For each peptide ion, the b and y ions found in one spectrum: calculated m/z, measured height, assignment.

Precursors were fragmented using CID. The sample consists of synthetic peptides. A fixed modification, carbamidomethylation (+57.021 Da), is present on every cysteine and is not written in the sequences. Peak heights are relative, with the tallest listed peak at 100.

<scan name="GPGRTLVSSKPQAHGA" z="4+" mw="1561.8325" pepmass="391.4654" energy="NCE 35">
<moz>582.336 580.284 547.801 502.611 492.285 491.259 483.231 472.928 470.260 469.252 451.253 441.725 398.209 384.722 368.204 355.172 341.206 327.842 294.819 291.672 290.646 284.135 155.081</moz>
<rel_int>6.0 5.0 2.0 4.0 8.0 55.0 2.0 2.0 100.0 2.0 2.0 57.0 4.0 2.0 9.0 3.0 15.0 18.0 3.0 16.0 2.0 1.0 2.0</rel_int>
<ion>"b_6" "y_6" "y_11^2+" "y_15^3+" "b_10^2+" "y_10^2+" "y_5" "b_14^3+" "y_14^3+" "b_5" "y_13^3+" "y_9^2+" "y_8^2+" "b_8^2+" "b_4" "y_4" "b_7^2+" "y_10^3+" "y_9^3+" "b_6^2+" "y_6^2+" "y_3" "b_2"</ion>
</scan>

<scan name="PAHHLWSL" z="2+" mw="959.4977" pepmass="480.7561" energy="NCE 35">
<moz>863.452 829.410 792.415 742.378 655.356 556.299 518.297 443.215 432.230 415.209 405.213 396.711 371.693 328.182 306.156 278.653 219.134 169.097</moz>
<rel_int>2.0 21.0 7.0 42.0 10.0 33.0 4.0 79.0 4.0 100.0 21.0 4.0 39.0 1.0 4.0 4.0 25.0 3.0</rel_int>
<ion>"y_7" "b_7" "y_6" "b_6" "y_5" "b_5" "y_4" "b_4" "y_7^2+" "b_7^2+" "y_3" "y_6^2+" "b_6^2+" "y_5^2+" "b_3" "b_5^2+" "y_2" "b_2"</ion>
</scan>

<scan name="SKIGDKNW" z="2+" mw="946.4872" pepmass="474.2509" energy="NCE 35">
<moz>743.405 732.367 629.362 619.283 562.262 501.267 447.235 430.735 386.240 372.206 329.218 319.140 315.184 216.134 205.097</moz>
<rel_int>12.0 100.0 13.0 71.0 7.0 12.0 17.0 11.0 6.0 6.0 34.0 10.0 1.0 51.0 14.0</rel_int>
<ion>"b_7" "y_6" "b_6" "y_5" "y_4" "b_5" "y_3" "y_7^2+" "b_4" "b_7^2+" "b_3" "y_2" "b_6^2+" "b_2" "y_1"</ion>
</scan>

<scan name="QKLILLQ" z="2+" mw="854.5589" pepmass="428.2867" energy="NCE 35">
<moz>727.508 709.497 599.413 596.413 486.329 483.329 373.245 370.245 364.257 355.252 260.160 257.161 242.168 147.076</moz>
<rel_int>3.0 78.0 26.0 21.0 12.0 34.0 100.0 8.0 3.0 6.0 67.0 2.0 4.0 91.0</rel_int>
<ion>"y_6" "b_6" "y_5" "b_5" "y_4" "b_4" "y_3" "b_3" "y_6^2+" "b_6^2+" "y_2" "b_2" "b_4^2+" "y_1"</ion>
</scan>

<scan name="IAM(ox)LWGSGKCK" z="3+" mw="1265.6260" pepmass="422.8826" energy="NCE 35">
<moz>636.313 631.327 577.278 560.768 541.760 492.260 468.242 445.248 411.700 332.164 318.660 185.128 147.113</moz>
<rel_int>2.0 2.0 88.0 2.0 100.0 1.0 22.0 1.0 9.0 3.0 3.0 8.0 2.0</rel_int>
<ion>"y_6" "b_5" "y_10^2+" "b_10^2+" "y_9^2+" "y_4" "y_8^2+" "b_4" "y_7^2+" "b_3" "y_6^2+" "b_2" "y_1"</ion>
</scan>

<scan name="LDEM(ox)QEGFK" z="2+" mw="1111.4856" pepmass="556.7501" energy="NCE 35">
<moz>999.409 966.387 884.382 819.319 762.297 755.339 633.255 608.304 505.196 500.208 480.245 442.695 358.161 351.203 294.181 240.626 229.118</moz>
<rel_int>52.0 22.0 100.0 8.0 20.0 52.0 10.0 40.0 16.0 32.0 36.0 48.0 14.0 62.0 12.0 4.0 38.0</rel_int>
<ion>"y_8" "b_8" "y_7" "b_7" "b_6" "y_6" "b_5" "y_5" "b_4" "y_8^2+" "y_4" "y_7^2+" "b_3" "y_3" "y_2" "y_4^2+" "b_2"</ion>
</scan>

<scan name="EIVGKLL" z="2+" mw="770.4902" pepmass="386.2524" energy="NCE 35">
<moz>640.403 529.371 430.302 373.281 342.202 265.189 245.186 243.134 132.102</moz>
<rel_int>2.0 42.0 100.0 6.0 3.0 54.0 14.0 8.0 10.0</rel_int>
<ion>"b_6" "y_5" "y_4" "y_3" "b_3" "y_5^2+" "y_2" "b_2" "y_1"</ion>
</scan>

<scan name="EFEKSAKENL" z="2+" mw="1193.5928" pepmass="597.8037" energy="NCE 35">
<moz>949.463 918.489 820.420 789.446 692.325 661.352 574.320 534.256 533.282 532.256 503.282 459.748 395.227 277.118 246.145</moz>
<rel_int>18.2 27.3 18.2 36.4 18.2 72.7 45.5 27.3 72.7 100.0 36.4 18.2 18.2 18.2 18.2</rel_int>
<ion>"b_8" "y_8" "b_7" "y_7" "b_6" "y_6" "y_5" "b_4" "y_9^2+" "b_9^2+" "y_4" "y_8^2+" "y_7^2+" "b_2" "y_2"</ion>
</scan>